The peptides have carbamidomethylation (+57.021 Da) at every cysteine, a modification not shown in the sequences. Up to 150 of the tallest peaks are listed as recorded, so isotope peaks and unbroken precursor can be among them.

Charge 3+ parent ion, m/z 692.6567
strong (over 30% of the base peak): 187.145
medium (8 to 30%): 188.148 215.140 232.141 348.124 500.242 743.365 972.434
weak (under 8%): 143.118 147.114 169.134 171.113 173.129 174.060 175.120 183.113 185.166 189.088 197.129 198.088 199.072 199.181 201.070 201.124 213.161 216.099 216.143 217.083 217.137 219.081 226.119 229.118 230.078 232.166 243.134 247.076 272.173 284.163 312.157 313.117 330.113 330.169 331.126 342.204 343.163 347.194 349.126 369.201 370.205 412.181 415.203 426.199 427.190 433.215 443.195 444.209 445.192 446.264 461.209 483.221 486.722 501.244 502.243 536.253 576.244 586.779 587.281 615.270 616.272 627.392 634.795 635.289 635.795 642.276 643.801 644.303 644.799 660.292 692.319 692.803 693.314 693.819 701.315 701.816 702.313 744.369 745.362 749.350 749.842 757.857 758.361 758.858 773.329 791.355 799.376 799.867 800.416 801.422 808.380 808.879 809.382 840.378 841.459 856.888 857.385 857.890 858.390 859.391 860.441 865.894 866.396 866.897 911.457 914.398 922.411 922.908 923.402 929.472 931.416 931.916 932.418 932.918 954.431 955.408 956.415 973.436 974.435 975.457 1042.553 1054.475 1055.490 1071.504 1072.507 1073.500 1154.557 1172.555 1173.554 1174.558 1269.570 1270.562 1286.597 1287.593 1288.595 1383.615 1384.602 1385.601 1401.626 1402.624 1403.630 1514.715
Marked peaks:
TV-CO internal: 173.129
y1: 175.120
TV-H2O internal: 183.113
a2: 187.145
a2 13C: 188.148
DT-CO internal: 189.088
b2-H2O: 197.129
NT-H2O internal: 198.088
DT-H2O internal: 199.072
TV internal: 201.124
b2: 215.140
NT internal: 216.099
b2 13C: 216.143
DT internal: 217.083
MD-CO internal: 219.081
IN[+0.9840] internal: 229.118
N[+0.9840]N internal: 230.078
y2: 232.141
MD internal: 247.076
DTI-H2O internal: 312.157
N[+0.9840]NT-H2O internal: 313.117
MDT-H2O internal: 330.113
DTI internal: 330.169
N[+0.9840]NT internal: 331.126
IN[+0.9840]N internal: 343.163
MDT internal: 348.124
MDT internal 13C: 349.126
y3: 369.201
y3 13C: 370.205
a4: 433.215
b4-H2O: 443.195
TIN[+0.9840]N internal: 444.209
DTIN[+0.9840] internal: 445.192
b4: 461.209
y8²⁺: 486.722
y4: 500.242
y4 13C: 501.244
y4 13C2: 502.243
y9²⁺: 536.253
y10²⁺: 586.779
y10²⁺ 13C: 587.281
y5: 615.270
y5 13C: 616.272
y11-H2O²⁺: 634.795
y11-NH3²⁺: 635.289
y11-NH3²⁺ 13C: 635.795
y11²⁺: 643.801
y11²⁺ 13C: 644.303
y11²⁺ 13C2: 644.799
y12²⁺: 701.315
y12²⁺ 13C: 701.816
y12²⁺ 13C2: 702.313
y6: 743.365
y6 13C: 744.369
y13-NH3²⁺: 749.350
y13²⁺: 757.857
y13²⁺ 13C: 758.361
y13²⁺ 13C2: 758.858
y14-H2O²⁺: 799.376
y14-NH3²⁺: 799.867
y14²⁺: 808.380
y14²⁺ 13C: 808.879
y14²⁺ 13C2: 809.382
y7-H2O: 840.378
y15-H2O²⁺: 856.888
y15-NH3²⁺: 857.385
y15-NH3²⁺ 13C: 857.890
y7: 858.390
y7 13C: 859.391
y15²⁺: 865.894
y15²⁺ 13C: 866.396
y15²⁺ 13C2: 866.897
b16-NH3²⁺: 914.398
y16-H2O²⁺: 922.411
b16²⁺: 922.908
b16²⁺ 13C: 923.402
y16²⁺: 931.416
y16²⁺ 13C: 931.916
y16²⁺ 13C2: 932.418
y16²⁺ 13C3: 932.918
y8-H2O: 954.431
y8-NH3: 955.408
y8-NH3 13C: 956.415
y8: 972.434
y8 13C: 973.436
y8 13C2: 974.435
y9-NH3: 1054.475
y9: 1071.504
y9 13C: 1072.507
y10: 1172.555
y10 13C: 1173.554
y10 13C2: 1174.558
y11-NH3: 1269.570
y11: 1286.597
y11 13C: 1287.593
y11 13C2: 1288.595
y12-H2O: 1383.615
y12-NH3: 1384.602
y12-NH3 13C: 1385.601
y12: 1401.626
y12 13C: 1402.624
y12 13C2: 1403.630
y13: 1514.715
Peptide candidates:
1. TLMDTIN[+0.9840]NTVNDKDMHGR (very strong, 99%)
Modified residues: deamidation on N7
Calculated mass: 2074.9412 Da
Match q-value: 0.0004
Precursor neutral mass: 2074.948 Da

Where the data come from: Species listed for the study: Candidatus Kuenenia stuttgartensis and Candidatus Brocadia sapporoensis. Experimental condition: material: enrichment culture biomass. The protease used was trypsin. Instrument: Q Exactive (fragmentation by HCD).